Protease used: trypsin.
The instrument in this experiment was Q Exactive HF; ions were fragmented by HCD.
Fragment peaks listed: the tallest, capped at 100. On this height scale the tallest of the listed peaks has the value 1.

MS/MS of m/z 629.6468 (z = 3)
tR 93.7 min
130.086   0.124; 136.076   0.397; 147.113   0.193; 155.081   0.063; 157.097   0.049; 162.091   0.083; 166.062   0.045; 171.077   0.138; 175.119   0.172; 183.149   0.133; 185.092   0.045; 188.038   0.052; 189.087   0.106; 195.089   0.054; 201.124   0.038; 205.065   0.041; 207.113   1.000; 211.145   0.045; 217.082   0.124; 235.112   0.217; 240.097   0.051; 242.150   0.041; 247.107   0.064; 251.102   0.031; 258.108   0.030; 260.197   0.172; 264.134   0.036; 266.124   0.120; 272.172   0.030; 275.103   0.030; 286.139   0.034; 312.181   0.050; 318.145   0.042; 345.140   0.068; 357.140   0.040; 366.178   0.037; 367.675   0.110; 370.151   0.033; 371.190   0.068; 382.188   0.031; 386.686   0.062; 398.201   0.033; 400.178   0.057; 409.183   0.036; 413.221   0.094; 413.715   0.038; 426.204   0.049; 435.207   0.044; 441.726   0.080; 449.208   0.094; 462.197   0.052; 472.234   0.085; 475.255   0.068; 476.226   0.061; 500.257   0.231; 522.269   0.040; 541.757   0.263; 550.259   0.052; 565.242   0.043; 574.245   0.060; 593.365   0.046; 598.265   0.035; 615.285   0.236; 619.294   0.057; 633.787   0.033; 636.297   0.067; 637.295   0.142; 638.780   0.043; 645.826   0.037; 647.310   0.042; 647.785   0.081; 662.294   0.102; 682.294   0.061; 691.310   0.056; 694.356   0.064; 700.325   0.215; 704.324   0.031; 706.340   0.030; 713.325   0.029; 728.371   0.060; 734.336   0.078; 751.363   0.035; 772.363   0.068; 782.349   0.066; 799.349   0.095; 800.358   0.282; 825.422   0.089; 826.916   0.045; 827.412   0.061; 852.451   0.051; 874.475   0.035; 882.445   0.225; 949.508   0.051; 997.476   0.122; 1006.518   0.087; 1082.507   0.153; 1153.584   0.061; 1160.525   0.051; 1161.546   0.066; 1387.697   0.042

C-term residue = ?
Residue: lysine (K).

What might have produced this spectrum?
{"SFAGHPHFGPGSDSFVIK": "secure"}

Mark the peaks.
207.113 [a2], 235.112 [b2], 147.113 [y1], 260.197 [y2], 130.086 [y1-NH3], 266.124 [int(AGH)], 367.675 [b7²⁺], 1006.518 [y10], 647.785 [b13²⁺], 734.336 [b7], 475.255 [y9²⁺], 694.356 [y13²⁺], 682.294 [b14-H2O²⁺], 1153.584 [y11], 827.412 [y16²⁺ iso1], 691.310 [b14²⁺], 949.508 [y9], 852.451 [y8], 593.365 [y5], 826.916 [y16²⁺], 638.780 [b13-H2O²⁺], 1387.697 [y13], 357.140 [int(PGSD)], 645.826 [y12²⁺], 382.188 [int(PHF)], 706.340 [a7]
Probable second peptide in the scan: SPSHLDYPISEQYDGPLDSTHR, charge 4, m/z 629.30; its peaks: 175.119 [y1], 185.092 [b2], 312.181 [y2], 409.183 [b4], 500.257 [y4], 522.269 [b5], 615.285 [y5], 637.295 [b6], 728.371 [y6], 800.358 [b7], 825.422 [y7], 882.445 [y8], 997.476 [y9]